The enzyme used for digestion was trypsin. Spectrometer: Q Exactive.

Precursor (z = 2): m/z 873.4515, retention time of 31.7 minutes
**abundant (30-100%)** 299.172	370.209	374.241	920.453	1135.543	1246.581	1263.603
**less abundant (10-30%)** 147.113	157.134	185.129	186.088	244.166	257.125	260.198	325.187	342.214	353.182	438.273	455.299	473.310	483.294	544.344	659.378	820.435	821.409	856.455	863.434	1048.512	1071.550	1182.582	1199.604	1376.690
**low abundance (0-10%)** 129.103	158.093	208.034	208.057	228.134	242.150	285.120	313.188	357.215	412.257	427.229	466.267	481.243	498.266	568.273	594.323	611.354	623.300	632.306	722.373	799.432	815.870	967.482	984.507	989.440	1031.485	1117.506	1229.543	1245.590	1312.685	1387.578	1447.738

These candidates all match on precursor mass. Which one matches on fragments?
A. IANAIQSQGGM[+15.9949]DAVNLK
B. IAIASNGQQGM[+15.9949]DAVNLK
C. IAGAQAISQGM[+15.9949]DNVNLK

IANAIQSQGGM[+15.9949]DAVNLK, option A. The b and y ion matches total 20 for A, 8 for B and 7 for C.

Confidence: secure
Peaks accounted for: b4 = 370.209 | y11 = 1135.543 | b3 = 299.172 | y9 = 920.453 | y12 = 1263.603 | y12-NH3 = 1246.581 | y3 = 374.241 | y11-CH4SO = 1071.550 | internal ANA = 257.125 | a4 = 342.214 | y13 = 1376.690 | y9-CH4SO = 856.455 | internal AN = 186.088 | y4-H2O = 455.299 | b5 = 483.294 | y5 = 544.344 | b2 = 185.129 | b4-NH3 = 353.182 | y12-CH4SO = 1199.604 | y10 = 1048.512 | a2 = 157.134 | y4 = 473.310 | y2 = 260.198 | y1 = 147.113 | y6 = 659.378 | y8 = 863.434 | y12-H2O = 1245.590 | y10-NH3 = 1031.485 | b6 = 611.354 | y1-H2O = 129.103 | y13-CH4SO = 1312.685 | internal AN-CO = 158.093 | b5-NH3 = 466.267 | y12-H2O(2+) = 623.300 | internal IQ = 242.150 | y3-NH3 = 357.215 | y10-CH4SO = 984.507 | internal AIQ = 313.188 | internal NAIQ = 427.229 | b6-NH3 = 594.323 | y12(2+) = 632.306 | y11(2+) = 568.273 | y8-CH4SO = 799.432 | y14 = 1447.738 | internal NL = 228.134